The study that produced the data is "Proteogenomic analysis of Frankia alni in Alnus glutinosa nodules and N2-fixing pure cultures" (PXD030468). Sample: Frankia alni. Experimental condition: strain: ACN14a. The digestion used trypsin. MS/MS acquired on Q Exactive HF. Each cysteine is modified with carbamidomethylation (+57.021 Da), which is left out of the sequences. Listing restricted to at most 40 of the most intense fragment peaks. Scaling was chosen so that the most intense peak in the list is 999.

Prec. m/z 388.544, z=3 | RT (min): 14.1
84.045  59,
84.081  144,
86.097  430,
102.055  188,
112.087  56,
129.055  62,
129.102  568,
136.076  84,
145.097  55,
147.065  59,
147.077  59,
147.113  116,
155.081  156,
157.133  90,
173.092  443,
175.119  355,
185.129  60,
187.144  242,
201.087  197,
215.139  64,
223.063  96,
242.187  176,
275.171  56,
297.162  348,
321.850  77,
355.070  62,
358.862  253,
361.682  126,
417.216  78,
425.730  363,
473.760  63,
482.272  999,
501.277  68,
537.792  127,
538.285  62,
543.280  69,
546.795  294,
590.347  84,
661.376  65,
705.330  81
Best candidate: AELKEFRDR
Probability: 99%
Could also be: nothing close
PTMs: none; Monoisotopic mass: 1162.6095 Da; Cleavages seen: 6 of 8; Source protein: Pyruvate dehydrogenase E1 component (aceE, Q0RFQ0); Protein's organism: Frankia alni
Peak annotations: imm E-H2O = 84.045; imm K-NH3 = 84.081; imm L/I = 86.097; imm E = 102.055; imm R-NH3 = 112.087; a2 = 173.092; y1 = 175.119; b2 = 201.087; internal LK = 242.187; y4²⁺ = 297.162; y7³⁺ = 321.850; y5²⁺ = 361.682; y6-NH3²⁺ = 417.216; y6²⁺ = 425.730; y7-NH3²⁺ = 473.760; y7²⁺ = 482.272; y8-H2O²⁺ = 537.792; y8-NH3²⁺ = 538.285; y8²⁺ = 546.795; y5-NH3 = 705.330